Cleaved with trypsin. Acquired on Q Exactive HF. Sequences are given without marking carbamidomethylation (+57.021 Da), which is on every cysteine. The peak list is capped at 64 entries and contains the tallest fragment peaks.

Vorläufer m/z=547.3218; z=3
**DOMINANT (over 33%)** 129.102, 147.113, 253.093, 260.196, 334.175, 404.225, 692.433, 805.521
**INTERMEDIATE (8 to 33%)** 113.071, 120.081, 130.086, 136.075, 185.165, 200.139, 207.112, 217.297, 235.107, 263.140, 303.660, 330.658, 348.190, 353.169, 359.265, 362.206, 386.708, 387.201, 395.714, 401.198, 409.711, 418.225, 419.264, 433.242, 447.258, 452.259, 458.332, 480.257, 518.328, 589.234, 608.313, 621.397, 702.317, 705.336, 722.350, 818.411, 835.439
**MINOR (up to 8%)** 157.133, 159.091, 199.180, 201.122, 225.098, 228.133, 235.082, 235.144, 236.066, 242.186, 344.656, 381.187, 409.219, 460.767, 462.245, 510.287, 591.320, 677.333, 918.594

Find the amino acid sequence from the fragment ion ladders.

Since the precursor at m/z 547.3218 has charge 3+, its neutral mass is 1638.944 Da.

y series, read from the C-terminus, starting from water plus a proton (19.018):
y1 147.113: +128.095 = K
y2 260.196: +113.083 = L/I
y3 359.265: +99.069 = V
y4 458.332: +99.067 = V
y5 621.397: +163.065 = Y
y6 692.433: +71.036 = A
y7 805.521: +113.088 = L/I
y8 918.594: +113.073 = L/I
Delta (MH+ - last y): 721.36 = an unresolved gap

The b series goes from the N-terminus, and its starting value is a proton (1.007):
b2 253.093: +252.086 = a gap that could be D + H
b3 381.187: +128.094 = K
b4 480.257: +99.070 = V
b5 608.313: +128.056 = Q
b6 722.350: +114.037 = N
b7 835.439: +113.089 = L/I

Reading, N- to C-terminus: [gap 252.086]KVQNLLAYVVLK (unresolved stretches are given as masses). L stands for leucine or isoleucine, which have the same mass.

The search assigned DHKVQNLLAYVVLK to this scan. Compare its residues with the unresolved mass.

Gap 252.086 -> DH (252.086)
Its calculated mass is 1638.946 Da, and the precursor gives 1638.944.

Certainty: 0.99
Peak assignments: 147.113 y1; 260.196 y2; 359.265 y3; 458.332 y4; 621.397 y5; 692.433 y6; 805.521 y7; 918.594 y8; 253.093 b2; 381.187 b3; 480.257 b4; 608.313 b5; 722.350 b6; 835.439 b7; 418.225 b7++; 510.287 b9++; 129.102 y1-H2O; 130.086 y1-NH3; 242.186 y2-H2O; 235.082 b2-H2O; 462.245 b4-H2O; 705.336 b6-NH3; 353.169 b6-NH3++; 818.411 b7-NH3; 409.219 b7-H2O++; 409.711 b7-NH3++; 225.098 a2; 452.259 a4; 200.139 int(VQ-CO); 207.112 int(AY-CO); 228.133 int(VQ); 235.107 int(AY); 235.144 int(YV-CO); 263.140 int(YV); 334.175 int(AYV); 348.190 int(LAY); 362.206 int(YVV); 433.242 int(AYVV); 447.258 int(LAYV); 136.075 imm(Y)